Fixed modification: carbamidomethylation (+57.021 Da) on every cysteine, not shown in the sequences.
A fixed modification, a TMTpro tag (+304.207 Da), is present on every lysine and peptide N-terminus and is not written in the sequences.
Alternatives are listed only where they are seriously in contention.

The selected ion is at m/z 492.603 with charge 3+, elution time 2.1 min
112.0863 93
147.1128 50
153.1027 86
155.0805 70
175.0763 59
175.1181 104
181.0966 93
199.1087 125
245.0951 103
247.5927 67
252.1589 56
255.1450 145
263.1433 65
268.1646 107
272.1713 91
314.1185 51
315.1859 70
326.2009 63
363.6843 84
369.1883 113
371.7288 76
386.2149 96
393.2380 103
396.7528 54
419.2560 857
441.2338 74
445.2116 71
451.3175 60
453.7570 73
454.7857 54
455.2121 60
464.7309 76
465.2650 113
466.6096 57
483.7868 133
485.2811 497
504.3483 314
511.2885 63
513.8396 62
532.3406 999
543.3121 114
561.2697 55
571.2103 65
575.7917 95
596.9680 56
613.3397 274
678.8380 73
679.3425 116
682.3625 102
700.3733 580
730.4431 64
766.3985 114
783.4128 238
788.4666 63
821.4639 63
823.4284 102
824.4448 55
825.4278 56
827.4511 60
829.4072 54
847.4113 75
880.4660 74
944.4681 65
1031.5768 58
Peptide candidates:
- NIPM[Oxidation]SQVNPR	90%
- NIP[Oxidation]MSQVNPR	10%
Modified residues: oxidation on M4 | Elemental formula: C56[13C]7H107N17[15N]2O19S | Intensity explained: 60% | Precursor neutral mass: 1474.787 Da | Specificity: one end was not made by the enzyme | Residues the ladder does not order: none
Matched peaks (best match): 112.0863: Imm-R-NH3, 175.1181: y(1), 245.0951: int PM[Oxidation], 255.1450: y(2)-NH3, 272.1713: y(2), 369.1883: y(3)-NH3, 386.2149: y(3), 419.2560: b(1), 445.2116: int IPM[Oxidation]S, 485.2811: y(4), 504.3483: a(2), 532.3406: b(2), 613.3397: y(5), 682.3625: y(6)-H2O, 700.3733: y(6), 783.4128: y(7)-CH4SO, 829.4072: y(7)-H2O, 847.4113: y(7), 880.4660: y(8)-CH4SO, 944.4681: y(8)

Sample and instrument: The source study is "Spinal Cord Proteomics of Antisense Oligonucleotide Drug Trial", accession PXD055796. The sample under study is from Homo sapiens. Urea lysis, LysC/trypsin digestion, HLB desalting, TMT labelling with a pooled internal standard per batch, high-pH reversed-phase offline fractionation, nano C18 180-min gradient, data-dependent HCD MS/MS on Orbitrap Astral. Sample conditions: run type: fraction series; material: spinal cord tissue; extract: high-pH reversed-phase peptide fraction; fraction: 87. Protein cleavage by trypsin. The spectra come from Orbitrap Astral, and fragmentation was by HCD.